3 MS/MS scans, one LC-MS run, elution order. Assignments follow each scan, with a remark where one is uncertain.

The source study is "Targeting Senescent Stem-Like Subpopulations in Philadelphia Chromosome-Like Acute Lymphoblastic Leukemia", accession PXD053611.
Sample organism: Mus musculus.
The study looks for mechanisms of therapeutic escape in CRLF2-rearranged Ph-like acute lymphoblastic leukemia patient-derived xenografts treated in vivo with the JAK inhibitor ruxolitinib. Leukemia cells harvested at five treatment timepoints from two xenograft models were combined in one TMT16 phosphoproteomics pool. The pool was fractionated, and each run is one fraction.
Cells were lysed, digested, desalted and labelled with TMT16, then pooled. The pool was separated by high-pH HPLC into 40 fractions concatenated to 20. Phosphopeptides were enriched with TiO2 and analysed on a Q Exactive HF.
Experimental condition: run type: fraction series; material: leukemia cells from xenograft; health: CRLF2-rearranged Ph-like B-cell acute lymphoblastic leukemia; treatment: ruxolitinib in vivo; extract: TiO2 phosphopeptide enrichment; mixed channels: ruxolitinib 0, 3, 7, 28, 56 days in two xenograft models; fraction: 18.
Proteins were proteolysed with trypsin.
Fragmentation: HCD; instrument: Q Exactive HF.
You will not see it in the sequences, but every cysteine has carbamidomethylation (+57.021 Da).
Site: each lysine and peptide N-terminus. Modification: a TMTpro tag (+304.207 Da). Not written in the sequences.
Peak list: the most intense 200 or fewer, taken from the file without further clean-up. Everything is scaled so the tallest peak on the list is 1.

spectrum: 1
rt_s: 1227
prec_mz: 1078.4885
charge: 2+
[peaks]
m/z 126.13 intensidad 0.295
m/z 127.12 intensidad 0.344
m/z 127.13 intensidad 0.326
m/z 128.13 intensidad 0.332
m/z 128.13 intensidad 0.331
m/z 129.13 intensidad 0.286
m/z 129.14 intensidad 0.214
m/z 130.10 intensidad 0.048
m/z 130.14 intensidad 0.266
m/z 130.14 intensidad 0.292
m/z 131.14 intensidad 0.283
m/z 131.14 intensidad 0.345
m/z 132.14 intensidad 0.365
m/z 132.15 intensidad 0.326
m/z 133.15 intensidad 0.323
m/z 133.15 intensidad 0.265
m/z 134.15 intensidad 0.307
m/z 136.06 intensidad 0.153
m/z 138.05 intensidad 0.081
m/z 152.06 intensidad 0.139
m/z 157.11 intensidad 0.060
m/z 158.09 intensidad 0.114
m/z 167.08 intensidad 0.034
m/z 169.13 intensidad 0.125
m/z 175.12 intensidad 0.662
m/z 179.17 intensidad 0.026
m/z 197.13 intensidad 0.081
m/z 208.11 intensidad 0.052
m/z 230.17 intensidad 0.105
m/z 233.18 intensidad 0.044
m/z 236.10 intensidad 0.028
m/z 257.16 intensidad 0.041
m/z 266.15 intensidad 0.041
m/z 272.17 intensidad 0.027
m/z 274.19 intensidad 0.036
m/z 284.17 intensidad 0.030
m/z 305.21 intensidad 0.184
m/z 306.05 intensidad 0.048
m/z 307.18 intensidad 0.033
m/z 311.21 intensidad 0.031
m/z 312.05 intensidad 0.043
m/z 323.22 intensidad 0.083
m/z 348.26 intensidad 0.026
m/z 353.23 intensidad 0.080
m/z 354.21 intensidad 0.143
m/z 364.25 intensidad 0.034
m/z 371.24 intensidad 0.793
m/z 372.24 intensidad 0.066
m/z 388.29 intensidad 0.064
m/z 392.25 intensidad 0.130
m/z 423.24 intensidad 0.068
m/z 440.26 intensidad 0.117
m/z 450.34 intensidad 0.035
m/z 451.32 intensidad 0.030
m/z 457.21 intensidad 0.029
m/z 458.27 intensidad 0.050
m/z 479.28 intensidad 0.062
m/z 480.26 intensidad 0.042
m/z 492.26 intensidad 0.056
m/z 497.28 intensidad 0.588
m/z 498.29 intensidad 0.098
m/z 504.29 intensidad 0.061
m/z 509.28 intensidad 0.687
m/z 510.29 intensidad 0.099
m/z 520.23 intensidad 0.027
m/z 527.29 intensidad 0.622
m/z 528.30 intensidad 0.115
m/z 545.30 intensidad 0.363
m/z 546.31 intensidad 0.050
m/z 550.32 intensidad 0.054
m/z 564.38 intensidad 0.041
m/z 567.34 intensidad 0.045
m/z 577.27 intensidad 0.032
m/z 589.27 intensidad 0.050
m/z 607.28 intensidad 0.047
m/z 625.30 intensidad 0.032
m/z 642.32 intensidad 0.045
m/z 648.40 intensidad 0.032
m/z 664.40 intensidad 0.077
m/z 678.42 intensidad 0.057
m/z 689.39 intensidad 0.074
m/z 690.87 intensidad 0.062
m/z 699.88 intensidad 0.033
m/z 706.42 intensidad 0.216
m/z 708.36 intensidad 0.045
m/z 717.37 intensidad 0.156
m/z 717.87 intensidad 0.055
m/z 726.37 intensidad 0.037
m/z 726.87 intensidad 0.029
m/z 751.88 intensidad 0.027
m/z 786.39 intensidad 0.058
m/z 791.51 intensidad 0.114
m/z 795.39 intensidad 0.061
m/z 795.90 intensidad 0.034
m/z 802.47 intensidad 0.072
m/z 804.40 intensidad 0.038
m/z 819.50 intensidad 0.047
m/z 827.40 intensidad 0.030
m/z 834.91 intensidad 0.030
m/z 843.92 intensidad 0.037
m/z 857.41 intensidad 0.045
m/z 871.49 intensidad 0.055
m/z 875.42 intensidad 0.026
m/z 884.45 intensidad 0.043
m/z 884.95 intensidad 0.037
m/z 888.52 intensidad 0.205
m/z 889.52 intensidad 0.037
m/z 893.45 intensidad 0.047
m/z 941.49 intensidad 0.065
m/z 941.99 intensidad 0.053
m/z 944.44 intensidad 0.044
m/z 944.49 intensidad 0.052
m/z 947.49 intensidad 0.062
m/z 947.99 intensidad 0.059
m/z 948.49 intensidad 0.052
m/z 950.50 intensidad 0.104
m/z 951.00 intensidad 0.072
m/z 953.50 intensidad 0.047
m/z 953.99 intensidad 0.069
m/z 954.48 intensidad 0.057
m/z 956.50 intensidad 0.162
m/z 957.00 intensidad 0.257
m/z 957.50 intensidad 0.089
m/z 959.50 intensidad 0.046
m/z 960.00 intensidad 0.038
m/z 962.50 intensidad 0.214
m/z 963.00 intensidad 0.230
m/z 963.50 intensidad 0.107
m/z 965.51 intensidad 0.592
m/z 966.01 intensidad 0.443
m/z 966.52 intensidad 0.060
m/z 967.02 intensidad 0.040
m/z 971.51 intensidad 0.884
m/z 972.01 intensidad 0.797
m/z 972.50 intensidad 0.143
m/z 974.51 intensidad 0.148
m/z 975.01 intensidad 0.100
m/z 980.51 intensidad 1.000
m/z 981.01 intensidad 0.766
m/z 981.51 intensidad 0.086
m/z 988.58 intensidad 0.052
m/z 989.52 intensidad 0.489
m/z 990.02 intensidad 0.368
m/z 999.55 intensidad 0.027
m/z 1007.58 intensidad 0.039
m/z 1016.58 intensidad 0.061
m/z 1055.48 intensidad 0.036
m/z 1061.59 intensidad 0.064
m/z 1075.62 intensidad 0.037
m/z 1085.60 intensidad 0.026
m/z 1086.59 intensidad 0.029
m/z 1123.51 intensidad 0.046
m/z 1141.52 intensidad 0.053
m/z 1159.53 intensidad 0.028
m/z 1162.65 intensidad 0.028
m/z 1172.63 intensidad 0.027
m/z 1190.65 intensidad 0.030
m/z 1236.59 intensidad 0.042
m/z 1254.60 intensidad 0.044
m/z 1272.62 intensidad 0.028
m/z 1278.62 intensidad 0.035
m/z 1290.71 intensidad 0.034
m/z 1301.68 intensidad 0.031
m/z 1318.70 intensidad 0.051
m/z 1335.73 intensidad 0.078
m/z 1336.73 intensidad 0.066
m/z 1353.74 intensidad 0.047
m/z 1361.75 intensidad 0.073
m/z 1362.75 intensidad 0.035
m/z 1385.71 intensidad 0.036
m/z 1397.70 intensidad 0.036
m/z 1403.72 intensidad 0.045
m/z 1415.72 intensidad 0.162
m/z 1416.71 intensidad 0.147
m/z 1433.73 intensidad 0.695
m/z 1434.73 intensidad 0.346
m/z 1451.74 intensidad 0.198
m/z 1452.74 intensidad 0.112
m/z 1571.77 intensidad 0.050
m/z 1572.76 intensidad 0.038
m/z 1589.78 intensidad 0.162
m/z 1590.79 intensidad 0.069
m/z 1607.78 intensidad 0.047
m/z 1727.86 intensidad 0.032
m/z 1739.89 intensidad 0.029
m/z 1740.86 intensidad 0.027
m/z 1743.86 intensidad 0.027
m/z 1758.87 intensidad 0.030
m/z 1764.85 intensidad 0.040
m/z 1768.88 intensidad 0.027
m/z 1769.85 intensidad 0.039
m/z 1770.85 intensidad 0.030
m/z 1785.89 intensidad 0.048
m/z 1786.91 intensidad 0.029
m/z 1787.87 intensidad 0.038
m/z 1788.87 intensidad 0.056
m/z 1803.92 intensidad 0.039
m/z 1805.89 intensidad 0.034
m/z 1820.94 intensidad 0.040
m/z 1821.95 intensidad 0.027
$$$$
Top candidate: SSARLS(ph)QSSQDSS(ph)PVR [80%]; else SSARLS(ph)QSSQDS(ph)SPVR [20%]
Species: Mus musculus
Identified fragments (best match):
* 175.12 = y1 +R
* 274.19 = y2 +V
* 371.24 = y3 +P
* 392.25 = b1 +S
* 479.28 = b2 +S
* 550.32 = b3 +A
* 706.42 = b4 +R
* 819.50 = b5 +L
* 157.11 = y1-H2O
* 158.09 = y1-NH3
* 257.16 = y2-NH3
* 353.23 = y3-H2O
* 354.21 = y3-NH3
* 440.26 = y4-H3PO4
* 520.23 = y4-H2O
* 527.29 = y5-H3PO4
* 642.32 = y6-H3PO4
* 857.41 = y8-H3PO4
* 944.44 = y9-H3PO4
* 689.39 = b4-NH3
* 802.47 = b5-NH3
* 888.52 = b6-H3PO4
* 1016.58 = b7-H3PO4
* 1190.65 = b9-H3PO4
* 1318.70 = b10-H3PO4
* 1433.73 = b11-H3PO4
* 717.37 = b11-H3PO4²⁺
* 364.25 = a1
* 678.42 = a4
* 791.51 = a5
* 305.21 = intact tag
* 126.13 = tag reporter
* 127.12 = tag reporter
* 127.13 = tag reporter
* 128.13 = tag reporter
* 128.13 = tag reporter
* 129.13 = tag reporter
* 129.14 = tag reporter
* 130.14 = tag reporter
* 130.14 = tag reporter
* 131.14 = tag reporter
* 131.14 = tag reporter
* 132.14 = tag reporter
* 132.15 = tag reporter
* 133.15 = tag reporter
* 133.15 = tag reporter
* 134.15 = tag reporter
* 372.24 = y3 M+1
* 528.30 = y5-H3PO4 M+1
* 717.87 = b11-H3PO4²⁺ M+1
* 889.52 = b6-H3PO4 M+1
* 1434.73 = b11-H3PO4 M+1

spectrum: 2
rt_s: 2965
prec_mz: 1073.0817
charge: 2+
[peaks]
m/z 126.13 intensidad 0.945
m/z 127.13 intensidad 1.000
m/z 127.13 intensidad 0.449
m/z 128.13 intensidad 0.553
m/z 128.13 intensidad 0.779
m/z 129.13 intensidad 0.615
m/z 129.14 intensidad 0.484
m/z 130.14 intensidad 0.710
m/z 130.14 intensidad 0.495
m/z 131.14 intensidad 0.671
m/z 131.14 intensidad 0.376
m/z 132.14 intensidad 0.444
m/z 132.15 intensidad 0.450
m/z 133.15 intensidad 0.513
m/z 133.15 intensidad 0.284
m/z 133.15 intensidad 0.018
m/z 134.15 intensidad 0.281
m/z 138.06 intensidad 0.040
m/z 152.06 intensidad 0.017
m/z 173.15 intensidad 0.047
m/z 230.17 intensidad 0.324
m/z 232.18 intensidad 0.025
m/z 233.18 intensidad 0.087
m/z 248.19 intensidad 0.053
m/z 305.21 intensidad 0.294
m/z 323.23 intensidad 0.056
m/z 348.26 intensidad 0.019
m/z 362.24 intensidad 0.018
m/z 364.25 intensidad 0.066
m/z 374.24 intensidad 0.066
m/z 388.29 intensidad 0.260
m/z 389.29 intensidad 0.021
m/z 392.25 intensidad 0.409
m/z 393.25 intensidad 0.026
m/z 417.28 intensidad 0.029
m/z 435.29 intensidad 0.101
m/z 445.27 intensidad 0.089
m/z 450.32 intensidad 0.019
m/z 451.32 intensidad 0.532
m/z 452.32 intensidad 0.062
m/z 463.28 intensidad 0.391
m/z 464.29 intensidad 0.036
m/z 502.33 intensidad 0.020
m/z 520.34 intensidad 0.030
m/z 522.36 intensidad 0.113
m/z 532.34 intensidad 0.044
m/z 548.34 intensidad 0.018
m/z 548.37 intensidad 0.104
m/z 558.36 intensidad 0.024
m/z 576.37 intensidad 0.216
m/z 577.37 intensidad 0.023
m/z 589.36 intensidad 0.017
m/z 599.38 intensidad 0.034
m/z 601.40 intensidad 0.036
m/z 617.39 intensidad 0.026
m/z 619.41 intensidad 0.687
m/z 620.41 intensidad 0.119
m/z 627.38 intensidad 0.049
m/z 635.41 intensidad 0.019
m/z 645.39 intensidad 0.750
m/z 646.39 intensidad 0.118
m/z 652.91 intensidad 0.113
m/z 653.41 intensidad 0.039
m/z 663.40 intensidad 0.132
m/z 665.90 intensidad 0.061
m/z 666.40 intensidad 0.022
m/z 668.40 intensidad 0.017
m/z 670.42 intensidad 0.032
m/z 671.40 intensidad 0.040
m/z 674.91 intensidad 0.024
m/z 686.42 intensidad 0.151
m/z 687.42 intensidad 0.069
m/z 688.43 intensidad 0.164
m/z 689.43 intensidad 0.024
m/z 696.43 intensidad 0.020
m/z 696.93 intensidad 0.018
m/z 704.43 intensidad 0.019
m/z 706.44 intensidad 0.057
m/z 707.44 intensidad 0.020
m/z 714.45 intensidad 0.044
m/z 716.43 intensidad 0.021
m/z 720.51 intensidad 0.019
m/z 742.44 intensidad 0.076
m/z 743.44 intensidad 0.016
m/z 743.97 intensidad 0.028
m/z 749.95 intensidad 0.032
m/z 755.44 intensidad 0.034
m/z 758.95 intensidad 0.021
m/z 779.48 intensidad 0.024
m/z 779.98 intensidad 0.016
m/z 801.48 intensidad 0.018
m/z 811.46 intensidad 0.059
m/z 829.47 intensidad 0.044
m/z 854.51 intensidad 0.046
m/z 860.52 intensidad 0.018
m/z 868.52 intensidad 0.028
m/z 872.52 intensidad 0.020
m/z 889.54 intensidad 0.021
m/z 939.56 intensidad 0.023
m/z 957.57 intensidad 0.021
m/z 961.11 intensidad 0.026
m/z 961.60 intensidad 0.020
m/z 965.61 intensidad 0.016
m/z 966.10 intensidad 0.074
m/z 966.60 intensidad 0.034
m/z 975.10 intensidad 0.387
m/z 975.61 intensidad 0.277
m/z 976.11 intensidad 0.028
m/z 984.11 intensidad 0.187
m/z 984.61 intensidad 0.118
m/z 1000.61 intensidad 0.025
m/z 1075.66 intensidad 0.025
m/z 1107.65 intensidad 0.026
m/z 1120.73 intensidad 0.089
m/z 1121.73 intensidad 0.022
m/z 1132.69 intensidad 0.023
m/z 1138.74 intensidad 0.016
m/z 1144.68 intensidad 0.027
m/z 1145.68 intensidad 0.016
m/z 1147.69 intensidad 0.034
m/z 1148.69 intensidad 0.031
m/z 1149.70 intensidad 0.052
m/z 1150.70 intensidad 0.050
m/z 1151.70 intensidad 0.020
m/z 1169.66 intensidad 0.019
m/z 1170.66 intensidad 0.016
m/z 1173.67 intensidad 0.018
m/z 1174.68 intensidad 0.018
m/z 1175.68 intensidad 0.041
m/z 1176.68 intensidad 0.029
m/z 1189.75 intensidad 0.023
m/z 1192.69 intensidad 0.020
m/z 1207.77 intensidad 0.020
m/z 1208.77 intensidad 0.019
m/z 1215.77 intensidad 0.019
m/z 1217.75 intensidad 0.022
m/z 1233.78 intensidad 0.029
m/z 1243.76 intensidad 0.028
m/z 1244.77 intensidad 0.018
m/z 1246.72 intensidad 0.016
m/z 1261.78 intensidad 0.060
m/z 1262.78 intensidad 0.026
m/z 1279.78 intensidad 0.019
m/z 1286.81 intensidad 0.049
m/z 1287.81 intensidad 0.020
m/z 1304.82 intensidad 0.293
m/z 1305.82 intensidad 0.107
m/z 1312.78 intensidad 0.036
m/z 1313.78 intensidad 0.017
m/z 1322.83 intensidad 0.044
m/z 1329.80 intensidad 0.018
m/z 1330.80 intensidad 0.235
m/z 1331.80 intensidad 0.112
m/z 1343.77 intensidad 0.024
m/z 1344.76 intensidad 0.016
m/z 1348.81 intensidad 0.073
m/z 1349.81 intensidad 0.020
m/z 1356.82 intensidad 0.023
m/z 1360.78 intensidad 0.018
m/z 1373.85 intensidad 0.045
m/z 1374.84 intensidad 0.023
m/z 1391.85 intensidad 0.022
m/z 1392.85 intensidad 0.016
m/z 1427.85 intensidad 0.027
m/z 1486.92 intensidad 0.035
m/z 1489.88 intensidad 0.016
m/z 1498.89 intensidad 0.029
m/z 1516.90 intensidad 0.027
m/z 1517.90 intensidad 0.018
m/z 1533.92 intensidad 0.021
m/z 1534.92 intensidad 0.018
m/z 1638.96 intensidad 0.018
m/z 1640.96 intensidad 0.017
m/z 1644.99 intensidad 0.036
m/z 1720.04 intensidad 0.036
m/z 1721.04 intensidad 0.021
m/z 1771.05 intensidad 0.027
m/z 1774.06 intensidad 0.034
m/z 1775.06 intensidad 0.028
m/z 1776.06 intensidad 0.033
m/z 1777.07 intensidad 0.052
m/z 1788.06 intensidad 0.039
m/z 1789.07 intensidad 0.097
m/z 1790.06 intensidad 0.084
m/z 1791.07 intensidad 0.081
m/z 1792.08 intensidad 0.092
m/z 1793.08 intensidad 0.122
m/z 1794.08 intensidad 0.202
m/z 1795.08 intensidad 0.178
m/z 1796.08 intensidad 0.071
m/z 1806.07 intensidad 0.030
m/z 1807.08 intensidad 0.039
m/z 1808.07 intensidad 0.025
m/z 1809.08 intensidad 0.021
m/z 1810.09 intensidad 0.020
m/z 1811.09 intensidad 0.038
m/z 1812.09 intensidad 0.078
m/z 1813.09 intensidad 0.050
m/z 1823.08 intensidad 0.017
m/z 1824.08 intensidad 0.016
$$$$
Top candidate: SALS(ph)PSKS(ph)PAK [99%]
Mass error: +1.1 ppm; Species: Mus musculus
Identified fragments:
* 451.32 = y1 +K
* 522.36 = y2 +A
* 619.41 = y3 +P
* 392.25 = b1 +S
* 463.28 = b2 +A
* 576.37 = b3 +L
* 601.40 = y3-H2O
* 688.43 = y4-H3PO4
* 1120.73 = y5-H3PO4
* 1207.77 = y6-H3PO4
* 1304.82 = y7-H3PO4
* 652.91 = y7-H3PO4²⁺
* 445.27 = b2-H2O
* 558.36 = b3-H2O
* 645.39 = b4-H3PO4
* 742.44 = b5-H3PO4
* 829.47 = b6-H3PO4
* 1261.78 = b7-H3PO4
* 364.25 = a1
* 435.29 = a2
* 548.37 = a3
* 502.33 = int. SK-H2O
* 520.34 = int. SK
* 599.38 = int. PSK-H2O
* 617.39 = int. PSK
* 305.21 = intact tag
* 126.13 = tag reporter
* 127.13 = tag reporter
* 127.13 = tag reporter
* 128.13 = tag reporter
* 128.13 = tag reporter
* 129.13 = tag reporter
* 129.14 = tag reporter
* 130.14 = tag reporter
* 130.14 = tag reporter
* 131.14 = tag reporter
* 131.14 = tag reporter
* 132.14 = tag reporter
* 132.15 = tag reporter
* 133.15 = tag reporter
* 133.15 = tag reporter
* 133.15 = tag reporter
* 134.15 = tag reporter
* 393.25 = b1 M+1
* 452.32 = y1 M+1
* 464.29 = b2 M+1
* 577.37 = b3 M+1
* 620.41 = y3 M+1
* 646.39 = b4-H3PO4 M+1
* 653.41 = y7-H3PO4²⁺ M+1
* 689.43 = y4-H3PO4 M+1
* 743.44 = b5-H3PO4 M+1
* 1121.73 = y5-H3PO4 M+1
* 1208.77 = y6-H3PO4 M+1
* 1262.78 = b7-H3PO4 M+1
* 1305.82 = y7-H3PO4 M+1

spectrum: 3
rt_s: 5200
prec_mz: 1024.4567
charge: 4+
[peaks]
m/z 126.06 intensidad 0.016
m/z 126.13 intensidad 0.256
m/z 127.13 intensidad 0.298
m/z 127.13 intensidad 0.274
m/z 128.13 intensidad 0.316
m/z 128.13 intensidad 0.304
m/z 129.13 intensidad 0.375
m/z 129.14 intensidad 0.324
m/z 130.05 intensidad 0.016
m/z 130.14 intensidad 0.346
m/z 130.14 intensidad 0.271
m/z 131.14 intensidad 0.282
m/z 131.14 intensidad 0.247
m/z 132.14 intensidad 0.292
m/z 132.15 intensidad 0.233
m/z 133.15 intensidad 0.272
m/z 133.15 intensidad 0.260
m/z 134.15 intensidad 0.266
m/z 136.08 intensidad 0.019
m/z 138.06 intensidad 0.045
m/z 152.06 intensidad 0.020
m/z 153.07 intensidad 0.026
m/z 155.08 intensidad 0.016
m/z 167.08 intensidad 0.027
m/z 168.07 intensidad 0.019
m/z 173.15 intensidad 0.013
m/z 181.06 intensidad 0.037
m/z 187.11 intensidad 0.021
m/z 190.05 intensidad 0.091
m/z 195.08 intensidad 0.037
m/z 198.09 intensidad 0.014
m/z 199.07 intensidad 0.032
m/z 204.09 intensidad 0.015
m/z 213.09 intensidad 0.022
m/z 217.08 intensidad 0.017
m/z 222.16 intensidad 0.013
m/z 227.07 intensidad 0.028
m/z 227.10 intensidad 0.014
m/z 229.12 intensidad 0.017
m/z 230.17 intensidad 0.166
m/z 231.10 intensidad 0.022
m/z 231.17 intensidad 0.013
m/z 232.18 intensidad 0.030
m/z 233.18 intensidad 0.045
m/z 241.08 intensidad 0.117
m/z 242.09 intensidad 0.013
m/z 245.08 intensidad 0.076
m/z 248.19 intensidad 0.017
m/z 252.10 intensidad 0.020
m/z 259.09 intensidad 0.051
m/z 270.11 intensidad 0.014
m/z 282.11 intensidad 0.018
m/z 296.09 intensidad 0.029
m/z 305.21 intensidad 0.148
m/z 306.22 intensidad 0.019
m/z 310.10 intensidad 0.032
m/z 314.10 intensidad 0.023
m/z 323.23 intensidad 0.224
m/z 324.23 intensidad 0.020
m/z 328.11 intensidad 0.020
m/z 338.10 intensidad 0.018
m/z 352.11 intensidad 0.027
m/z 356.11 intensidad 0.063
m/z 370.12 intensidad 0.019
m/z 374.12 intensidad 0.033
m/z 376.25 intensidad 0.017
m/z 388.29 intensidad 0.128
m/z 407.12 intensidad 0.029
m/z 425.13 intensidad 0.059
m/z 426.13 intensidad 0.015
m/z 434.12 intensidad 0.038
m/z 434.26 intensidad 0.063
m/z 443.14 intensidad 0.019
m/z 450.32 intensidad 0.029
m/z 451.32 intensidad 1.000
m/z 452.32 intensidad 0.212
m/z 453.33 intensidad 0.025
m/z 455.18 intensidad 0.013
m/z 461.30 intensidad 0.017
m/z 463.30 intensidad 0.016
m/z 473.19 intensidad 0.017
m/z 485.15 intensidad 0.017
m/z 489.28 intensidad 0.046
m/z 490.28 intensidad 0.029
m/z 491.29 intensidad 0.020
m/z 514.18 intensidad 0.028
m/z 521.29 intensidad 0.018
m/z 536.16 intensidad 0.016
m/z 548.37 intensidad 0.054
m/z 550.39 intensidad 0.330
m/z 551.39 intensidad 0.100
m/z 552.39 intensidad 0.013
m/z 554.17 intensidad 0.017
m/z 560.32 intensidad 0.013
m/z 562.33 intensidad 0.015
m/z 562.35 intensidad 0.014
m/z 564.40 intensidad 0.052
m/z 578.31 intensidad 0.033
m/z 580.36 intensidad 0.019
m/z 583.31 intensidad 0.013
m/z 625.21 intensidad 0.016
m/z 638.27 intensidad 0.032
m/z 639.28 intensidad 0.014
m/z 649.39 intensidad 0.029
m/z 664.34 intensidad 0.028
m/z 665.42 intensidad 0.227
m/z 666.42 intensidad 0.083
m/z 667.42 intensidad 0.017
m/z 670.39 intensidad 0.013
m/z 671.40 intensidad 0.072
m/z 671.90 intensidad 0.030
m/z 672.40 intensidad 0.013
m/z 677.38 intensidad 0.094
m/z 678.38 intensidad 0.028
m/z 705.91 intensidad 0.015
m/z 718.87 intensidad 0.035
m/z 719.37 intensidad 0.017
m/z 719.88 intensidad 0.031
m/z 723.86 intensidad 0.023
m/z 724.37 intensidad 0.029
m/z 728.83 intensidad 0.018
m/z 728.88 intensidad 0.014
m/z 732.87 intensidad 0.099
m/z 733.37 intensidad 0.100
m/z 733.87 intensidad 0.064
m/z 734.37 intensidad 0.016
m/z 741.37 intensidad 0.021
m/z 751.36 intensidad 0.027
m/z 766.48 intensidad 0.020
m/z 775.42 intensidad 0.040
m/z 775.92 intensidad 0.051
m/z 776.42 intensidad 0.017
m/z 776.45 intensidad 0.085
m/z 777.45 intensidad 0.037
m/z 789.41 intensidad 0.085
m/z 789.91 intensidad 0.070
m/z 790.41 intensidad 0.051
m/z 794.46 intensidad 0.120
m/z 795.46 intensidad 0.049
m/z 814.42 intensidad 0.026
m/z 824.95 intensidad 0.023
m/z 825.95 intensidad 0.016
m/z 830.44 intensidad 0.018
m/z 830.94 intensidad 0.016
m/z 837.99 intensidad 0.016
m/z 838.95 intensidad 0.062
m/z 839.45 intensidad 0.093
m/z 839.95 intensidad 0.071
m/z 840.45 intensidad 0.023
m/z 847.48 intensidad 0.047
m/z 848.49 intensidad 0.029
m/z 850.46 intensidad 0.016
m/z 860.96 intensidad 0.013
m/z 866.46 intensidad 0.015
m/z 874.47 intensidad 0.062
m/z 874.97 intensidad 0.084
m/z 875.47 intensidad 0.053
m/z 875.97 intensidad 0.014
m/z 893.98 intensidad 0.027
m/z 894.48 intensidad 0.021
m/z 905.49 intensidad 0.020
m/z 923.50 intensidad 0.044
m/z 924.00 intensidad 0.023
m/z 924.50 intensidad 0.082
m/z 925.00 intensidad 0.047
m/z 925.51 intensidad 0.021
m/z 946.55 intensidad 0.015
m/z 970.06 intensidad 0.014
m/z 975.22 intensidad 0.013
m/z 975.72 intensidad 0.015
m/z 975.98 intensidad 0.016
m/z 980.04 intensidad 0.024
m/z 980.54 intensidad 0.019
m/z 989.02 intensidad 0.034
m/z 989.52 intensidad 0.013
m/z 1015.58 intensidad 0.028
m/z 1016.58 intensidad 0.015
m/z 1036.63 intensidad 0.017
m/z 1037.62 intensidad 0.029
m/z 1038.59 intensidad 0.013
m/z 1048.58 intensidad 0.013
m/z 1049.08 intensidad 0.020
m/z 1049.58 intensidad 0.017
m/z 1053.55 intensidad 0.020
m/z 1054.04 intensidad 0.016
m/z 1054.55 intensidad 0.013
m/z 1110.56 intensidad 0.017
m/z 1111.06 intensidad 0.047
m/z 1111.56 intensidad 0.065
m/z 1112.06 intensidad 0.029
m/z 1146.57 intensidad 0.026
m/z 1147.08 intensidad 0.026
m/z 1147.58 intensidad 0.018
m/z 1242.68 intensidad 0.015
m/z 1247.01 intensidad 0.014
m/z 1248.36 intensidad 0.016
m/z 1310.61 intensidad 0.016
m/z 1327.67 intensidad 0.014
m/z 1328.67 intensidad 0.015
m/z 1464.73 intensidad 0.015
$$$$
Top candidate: none found